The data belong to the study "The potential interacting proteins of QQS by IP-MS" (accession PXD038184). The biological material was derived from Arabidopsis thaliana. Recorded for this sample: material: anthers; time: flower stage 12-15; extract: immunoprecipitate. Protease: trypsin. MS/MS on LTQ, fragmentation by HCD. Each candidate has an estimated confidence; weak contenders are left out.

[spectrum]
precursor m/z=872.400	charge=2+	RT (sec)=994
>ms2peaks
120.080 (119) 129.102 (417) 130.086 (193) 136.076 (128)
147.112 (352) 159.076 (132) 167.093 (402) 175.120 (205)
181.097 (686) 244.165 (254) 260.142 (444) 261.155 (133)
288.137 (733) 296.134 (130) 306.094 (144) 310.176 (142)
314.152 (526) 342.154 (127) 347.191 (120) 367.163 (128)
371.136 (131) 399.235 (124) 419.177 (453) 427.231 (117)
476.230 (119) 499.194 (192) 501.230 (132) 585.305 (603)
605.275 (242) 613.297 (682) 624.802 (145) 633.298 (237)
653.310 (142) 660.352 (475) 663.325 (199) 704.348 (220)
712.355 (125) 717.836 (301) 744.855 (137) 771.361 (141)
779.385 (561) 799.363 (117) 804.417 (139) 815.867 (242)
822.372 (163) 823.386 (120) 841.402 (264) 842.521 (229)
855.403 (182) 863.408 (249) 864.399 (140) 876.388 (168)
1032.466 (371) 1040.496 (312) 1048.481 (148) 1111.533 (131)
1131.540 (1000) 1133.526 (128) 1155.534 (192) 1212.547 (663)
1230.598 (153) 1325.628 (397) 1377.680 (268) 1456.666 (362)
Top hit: IC[Propionamide]MLGDAQHVEEAEK
Certainty: strong, 90%
Mods: propionamide on C2
Elemental formula: C72H118N20O26S2
Theoretical neutral mass: 1742.7968 Da
Explained intensity: 35%
Measured neutral mass: 1742.785 Da
Order taken from the database: A7-Q8, A13-E14
Marked peaks:
m/z 147.112: y1
m/z 347.191: y3
m/z 476.230: y4
m/z 605.275: y5
m/z 704.348: y6
m/z 841.402: y7
m/z 1040.496: y9
m/z 1155.534: y10
m/z 1212.547: y11
m/z 1325.628: y12
m/z 663.325: y12²⁺
m/z 1456.666: y13
m/z 815.867: y14²⁺
m/z 288.137: b2
m/z 419.177: b3
m/z 129.102: y1-H2O
m/z 130.086: y1-NH3
m/z 823.386: y7-H2O
m/z 260.142: a2